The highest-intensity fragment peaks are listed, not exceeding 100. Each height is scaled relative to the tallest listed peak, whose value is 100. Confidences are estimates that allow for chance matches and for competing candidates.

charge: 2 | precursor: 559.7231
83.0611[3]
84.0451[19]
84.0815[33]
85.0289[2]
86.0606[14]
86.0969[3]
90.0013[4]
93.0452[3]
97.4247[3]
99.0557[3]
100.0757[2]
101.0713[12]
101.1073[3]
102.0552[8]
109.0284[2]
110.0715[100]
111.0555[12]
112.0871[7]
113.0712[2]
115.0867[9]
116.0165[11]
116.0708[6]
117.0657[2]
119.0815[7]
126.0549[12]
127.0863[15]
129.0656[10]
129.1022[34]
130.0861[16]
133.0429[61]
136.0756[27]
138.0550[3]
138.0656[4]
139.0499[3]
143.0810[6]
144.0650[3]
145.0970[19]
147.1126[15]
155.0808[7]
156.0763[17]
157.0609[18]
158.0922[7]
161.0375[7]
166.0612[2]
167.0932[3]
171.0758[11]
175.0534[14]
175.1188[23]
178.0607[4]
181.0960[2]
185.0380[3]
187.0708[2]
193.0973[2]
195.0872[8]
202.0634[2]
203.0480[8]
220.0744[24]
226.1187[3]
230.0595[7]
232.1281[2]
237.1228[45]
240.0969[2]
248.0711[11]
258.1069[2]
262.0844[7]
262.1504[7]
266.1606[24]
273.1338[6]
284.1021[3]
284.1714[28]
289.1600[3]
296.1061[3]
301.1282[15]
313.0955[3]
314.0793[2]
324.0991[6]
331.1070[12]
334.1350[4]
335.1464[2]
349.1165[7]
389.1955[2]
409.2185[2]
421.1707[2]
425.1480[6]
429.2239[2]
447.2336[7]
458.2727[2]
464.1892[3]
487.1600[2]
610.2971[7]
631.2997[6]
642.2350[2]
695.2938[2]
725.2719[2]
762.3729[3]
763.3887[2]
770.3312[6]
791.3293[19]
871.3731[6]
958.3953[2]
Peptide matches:
1. C(cam)STC(cam)YYHK: 0.99
Modified residues: carbamidomethylation on C1 and carbamidomethylation on C4; Theoretical neutral mass: 1117.4321 Da; Error: -0.4 ppm; Intensity explained: 46%; Cleavages seen: 6 of 7; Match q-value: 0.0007; Protein match: Glycoprotein hormones alpha chain (CGA, P01215); Position in protein: 108-115; Species: Homo sapiens; Precursor neutral mass: 1117.432 Da; Order not shown by the fragments: C1-S2
Annotation:
- imm(H), 110.0715
- a1+, 133.0429
- y1-H2O+, 129.1022
- imm(K-NH3), 84.0815
- y2+, 284.1714
- imm(Y), 136.0756
- y2-H2O+, 266.1606
- a2+, 220.0744
- y1-NH3+, 130.0861
- y1+, 147.1126
- b3-H2O+, 331.1070
- b2+, 248.0711
- b3+, 349.1165
- y4+, 610.2971
- y3+, 447.2336
- b2-H2O+, 230.0595
- y5+, 770.3312
- internal-TC(cam)Y, 425.1480
- y6+, 871.3731
- internal-YYH, 464.1892
- imm(K), 101.1073
- y3-H2O+, 429.2239
- internal-C(cam)YY, 487.1600

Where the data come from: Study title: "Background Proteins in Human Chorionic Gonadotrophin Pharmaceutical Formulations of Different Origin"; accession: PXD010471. The sample originates from Homo sapiens. Enzyme used for proteolysis: trypsin. MS instrument: Q Exactive | fragmentation: HCD.